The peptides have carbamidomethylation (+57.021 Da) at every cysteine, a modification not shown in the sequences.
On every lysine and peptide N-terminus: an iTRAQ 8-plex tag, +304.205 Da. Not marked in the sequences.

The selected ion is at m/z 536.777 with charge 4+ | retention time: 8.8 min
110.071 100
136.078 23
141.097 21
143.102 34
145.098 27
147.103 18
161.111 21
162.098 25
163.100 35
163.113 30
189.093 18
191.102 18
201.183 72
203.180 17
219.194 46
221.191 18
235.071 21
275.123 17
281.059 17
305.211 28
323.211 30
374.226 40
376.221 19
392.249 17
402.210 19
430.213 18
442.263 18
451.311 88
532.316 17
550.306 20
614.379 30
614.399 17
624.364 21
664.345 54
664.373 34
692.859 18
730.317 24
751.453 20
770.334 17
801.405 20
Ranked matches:
  STGNPGAGFYHHYK, 0.90
Modified residues: only the fixed ones
Formula: C84[13C]14H142N26[15N]2O26
Cleavages seen: 6 of 13
What each peak is:
110.071 100 imm. H
136.078 23 imm. Y
141.097 21 ?
143.102 34 ?
145.098 27 ?
147.103 18 ?
161.111 21 ?
162.098 25 ?
163.100 35 ?
163.113 30 ?
189.093 18 ?
191.102 18 ?
201.183 72 ?
203.180 17 ?
219.194 46 ?
221.191 18 ?
235.071 21 ?
275.123 17 ?
281.059 17 ?
305.211 28 cleaved tag
323.211 30 ?
374.226 40 ?
376.221 19 y3++
392.249 17 b1+
402.210 19 ?
430.213 18 ?
442.263 18 ?
451.311 88 y1+
532.316 17 ?
550.306 20 b3+
614.379 30 y2+
614.399 17 ?
624.364 21 ?
664.345 54 b4+
664.373 34 ?
692.859 18 ?
730.317 24 ?
751.453 20 y3+
770.334 17 ?
801.405 20 b6-NH3+

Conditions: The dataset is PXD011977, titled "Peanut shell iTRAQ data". The sample was obtained from Arachis hypogaea. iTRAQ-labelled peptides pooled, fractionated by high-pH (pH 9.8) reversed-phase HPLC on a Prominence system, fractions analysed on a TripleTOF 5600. Recorded for this sample: run type: fraction series; material: shell; extract: high-pH reversed-phase peptide fraction; itraq channels: mixed treatment conditions. Proteins were subjected to digestion with trypsin. Data were collected on TripleTOF 5600.